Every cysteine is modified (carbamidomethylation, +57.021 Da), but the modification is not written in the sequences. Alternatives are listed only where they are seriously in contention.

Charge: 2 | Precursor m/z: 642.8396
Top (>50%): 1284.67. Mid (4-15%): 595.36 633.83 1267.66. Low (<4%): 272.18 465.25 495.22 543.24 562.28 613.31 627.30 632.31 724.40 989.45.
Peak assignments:
mz,ion
595.36,b5+
724.40,b6+
633.83,parent-H2O++
1284.67,parent+
Best match: RPILDEWAER, 0.60 or other, 0.40
Precursor neutral mass: 1283.665 Da

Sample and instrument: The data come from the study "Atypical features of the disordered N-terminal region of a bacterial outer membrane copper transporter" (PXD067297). The sample material stems from Caulobacter vibrioides NA1000. Experimental condition: strain: NA1000; medium: PYE. The digest was prepared with trypsin. Instrument: timsTOF Pro.